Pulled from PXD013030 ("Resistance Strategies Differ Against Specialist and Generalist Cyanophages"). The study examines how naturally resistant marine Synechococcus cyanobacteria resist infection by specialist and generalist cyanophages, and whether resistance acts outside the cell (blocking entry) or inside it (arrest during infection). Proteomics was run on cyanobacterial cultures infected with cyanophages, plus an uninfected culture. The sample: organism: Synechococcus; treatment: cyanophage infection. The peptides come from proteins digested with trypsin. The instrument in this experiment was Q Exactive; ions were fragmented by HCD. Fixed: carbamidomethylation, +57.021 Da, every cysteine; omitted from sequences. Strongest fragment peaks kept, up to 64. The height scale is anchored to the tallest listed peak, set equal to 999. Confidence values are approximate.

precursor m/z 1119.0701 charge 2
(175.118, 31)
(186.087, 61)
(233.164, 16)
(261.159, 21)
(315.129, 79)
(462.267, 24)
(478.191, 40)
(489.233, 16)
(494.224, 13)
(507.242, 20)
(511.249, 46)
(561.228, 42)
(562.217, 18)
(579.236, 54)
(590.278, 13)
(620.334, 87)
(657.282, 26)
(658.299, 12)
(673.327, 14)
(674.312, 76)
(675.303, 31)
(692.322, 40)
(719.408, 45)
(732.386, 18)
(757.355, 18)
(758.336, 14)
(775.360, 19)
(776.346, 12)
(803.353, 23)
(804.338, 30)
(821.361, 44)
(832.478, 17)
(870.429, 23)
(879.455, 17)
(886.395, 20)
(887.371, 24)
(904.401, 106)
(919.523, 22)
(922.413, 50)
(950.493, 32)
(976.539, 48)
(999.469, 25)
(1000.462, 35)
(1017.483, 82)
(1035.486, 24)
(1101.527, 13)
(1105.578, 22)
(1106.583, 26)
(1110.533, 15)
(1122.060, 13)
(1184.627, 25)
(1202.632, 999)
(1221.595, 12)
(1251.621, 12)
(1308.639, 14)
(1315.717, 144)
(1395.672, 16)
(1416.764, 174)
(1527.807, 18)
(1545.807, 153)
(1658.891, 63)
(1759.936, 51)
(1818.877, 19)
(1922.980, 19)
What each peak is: 175.118 is y1, 186.087 is b2, 315.129 is b3, 462.267 is y4, 478.191 is b4, 507.242 is internal-EYTL, 561.228 is b5-H2O, 562.217 is b5-NH3, 579.236 is b5, 620.334 is y6, 674.312 is b6-H2O, 675.303 is b6-NH3, 692.322 is b6, 719.408 is y7, 803.353 is b7-H2O, 804.338 is b7-NH3, 821.361 is b7, 832.478 is y8, 904.401 is b8-H2O, 919.523 is y9, 922.413 is b8, 976.539 is y10, 1017.483 is b9-H2O, 1035.486 is b9, 1105.578 is y11, 1106.583 is y11 13C, 1184.627 is y12-H2O, 1202.632 is y12, 1315.717 is y13, 1416.764 is y14, 1527.807 is y15-H2O, 1545.807 is y15, 1658.891 is y16, 1759.936 is y17
Candidates, best first: {"NAEYTLETLPEGSIVGTSSLR": "99%"}
Modified residues: none | Chemical formula: C96H157N25O36 | Precursor mass error: +1.5 ppm | Explained intensity: 83% | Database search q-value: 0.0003